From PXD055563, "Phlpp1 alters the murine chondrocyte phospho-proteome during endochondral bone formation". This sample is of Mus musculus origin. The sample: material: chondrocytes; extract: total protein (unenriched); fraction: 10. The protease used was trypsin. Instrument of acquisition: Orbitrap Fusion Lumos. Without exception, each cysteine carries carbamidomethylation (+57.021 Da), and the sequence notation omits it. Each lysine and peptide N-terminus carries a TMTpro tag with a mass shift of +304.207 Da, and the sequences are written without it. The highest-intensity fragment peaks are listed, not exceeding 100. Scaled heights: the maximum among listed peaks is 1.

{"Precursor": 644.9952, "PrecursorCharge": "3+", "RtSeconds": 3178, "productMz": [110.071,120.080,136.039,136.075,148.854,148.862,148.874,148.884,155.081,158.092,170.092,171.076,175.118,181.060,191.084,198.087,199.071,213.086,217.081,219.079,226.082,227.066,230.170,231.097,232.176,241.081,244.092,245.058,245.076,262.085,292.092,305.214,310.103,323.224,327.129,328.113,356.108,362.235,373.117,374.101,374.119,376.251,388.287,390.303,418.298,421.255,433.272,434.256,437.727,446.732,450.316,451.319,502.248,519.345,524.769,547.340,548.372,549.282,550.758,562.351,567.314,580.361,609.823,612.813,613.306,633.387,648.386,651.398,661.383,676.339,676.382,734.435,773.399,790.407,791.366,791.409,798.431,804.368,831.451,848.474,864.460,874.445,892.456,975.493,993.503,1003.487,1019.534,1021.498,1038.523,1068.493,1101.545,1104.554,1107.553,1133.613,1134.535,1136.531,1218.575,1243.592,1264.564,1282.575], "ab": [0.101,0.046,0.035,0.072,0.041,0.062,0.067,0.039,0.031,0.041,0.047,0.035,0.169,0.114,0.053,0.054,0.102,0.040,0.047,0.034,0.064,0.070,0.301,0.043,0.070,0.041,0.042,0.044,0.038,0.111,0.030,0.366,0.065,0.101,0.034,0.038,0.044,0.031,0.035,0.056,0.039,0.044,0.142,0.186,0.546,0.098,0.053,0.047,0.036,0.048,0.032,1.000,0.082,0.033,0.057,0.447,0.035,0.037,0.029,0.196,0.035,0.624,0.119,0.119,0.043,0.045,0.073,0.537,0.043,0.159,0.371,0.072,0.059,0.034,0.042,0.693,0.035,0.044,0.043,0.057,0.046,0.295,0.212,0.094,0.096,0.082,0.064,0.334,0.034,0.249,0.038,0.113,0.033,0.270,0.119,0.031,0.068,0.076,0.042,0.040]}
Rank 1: IEEDTENM[Oxidation]AEK [0.99]
Elemental formula: C68[13C]14H135N15[15N]4O31S; Mass error: -0.3 ppm; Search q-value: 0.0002; Protein match: Vacuolar protein sorting-associated protein 37B (Vps37b, Q8R0J7); Location: 117-127; Protein's organism: Mus musculus; Neutral mass: 1931.964 Da
Matched peaks:
m/z 451.319: y1
m/z 791.409: b4
m/z 580.361: y2
m/z 418.298: b1
m/z 651.398: y3
m/z 547.340: b2
m/z 676.382: b3
m/z 305.214: cleaved tag
m/z 1021.498: b6
m/z 874.445: b5-H2O
m/z 892.456: b5
m/z 562.351: y2-H2O
m/z 390.303: a1
m/z 262.085: internal NM[Oxidation]
m/z 199.071: internal DT-H2O
m/z 993.503: a6
m/z 1003.487: b6-H2O
m/z 648.386: a3
m/z 734.435: y4-CH4SO
m/z 227.066: internal ED-H2O
m/z 1218.575: b8-CH4SO
m/z 226.082: internal EN-H2O
m/z 773.399: b4-H2O
m/z 848.474: y5-CH4SO
m/z 191.084: internal M[Oxidation]A-CO
m/z 217.081: internal DT
m/z 864.460: a5
m/z 633.387: y3-H2O
m/z 356.108: internal EED-H2O
m/z 231.097: internal TE
m/z 244.092: internal EN
m/z 1264.564: b8-H2O
m/z 1282.575: b8
m/z 213.086: internal TE-H2O
m/z 374.119: internal EED
m/z 245.076: internal ED
m/z 798.431: y4
m/z 219.079: internal M[Oxidation]A
m/z 519.345: a2